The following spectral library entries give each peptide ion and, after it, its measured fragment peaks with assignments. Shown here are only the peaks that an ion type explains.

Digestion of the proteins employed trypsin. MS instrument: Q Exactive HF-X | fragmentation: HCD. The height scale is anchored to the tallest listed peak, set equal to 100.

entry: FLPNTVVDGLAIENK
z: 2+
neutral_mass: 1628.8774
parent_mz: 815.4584
masses: [685.379, 958.533, 212.106, 233.168, 859.463, 313.155, 676.374, 261.160, 744.434, 120.083, 1369.749, 412.225, 1057.602, 129.104, 390.204, 147.115, 574.328, 295.144, 1272.695, 503.290, 201.126, 511.296, 626.321, 372.191]
heights: [100, 81, 62, 58, 49, 49, 42, 40, 37, 36, 33, 32, 31, 24, 24, 22, 21, 20, 20, 17, 14, 14, 14, 13]
label: ["y13^2", "y9", "int. PN", "a2", "y8", "int. PNT", "y13-H2O^2", "b2", "y7", "Imm-F", "b13", "int. PNTV", "y10", "y1-H2O", "y3", "y1", "y5", "int. PNT-H2O", "y12", "y4", "int. TV", "int. PNTVV", "int. PNTVVD", "y3-H2O"]
Estimated confidence: 99%

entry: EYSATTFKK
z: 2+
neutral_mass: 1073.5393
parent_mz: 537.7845
masses: [265.122, 782.451, 528.778, 129.104, 624.380, 695.418, 147.115, 136.078, 523.331, 362.139, 130.088, 275.106, 391.729, 275.212, 276.174, 422.284, 293.116, 382.724]
heights: [100, 95, 81, 51, 45, 35, 35, 30, 29, 26, 22, 20, 18, 18, 15, 15, 12, 9]
label: ["a2", "y7", "precursor-H2O^2", "y1-H2O", "y5", "y6", "y1", "Imm-Y", "y4", "b3-H2O", "y1-NH3", "b2-H2O", "y7^2", "y2", "int. FK", "y3", "b2", "y7-H2O^2"]
Estimated confidence: 99%

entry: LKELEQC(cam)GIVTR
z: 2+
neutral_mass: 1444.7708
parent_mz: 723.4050
masses: [1204.614, 242.189, 962.486, 1075.571, 371.234, 833.440, 666.859, 705.382, 545.348, 375.240, 175.122, 276.170, 714.892, 353.223, 714.396, 1186.601, 484.321, 613.364, 243.138, 225.163, 456.326]
heights: [100, 65, 64, 52, 50, 50, 48, 35, 23, 22, 22, 19, 15, 14, 12, 12, 11, 10, 8, 8, 6]
label: ["y10", "b2", "y8", "y9", "b3", "y7", "y11^2", "y6", "y5", "y3", "y1", "y2", "precursor-NH3^2", "b3-H2O", "precursor-H2O^2", "y10-H2O", "b4", "b5", "int. EL", "b2-NH3", "a4"]
Estimated confidence: 99%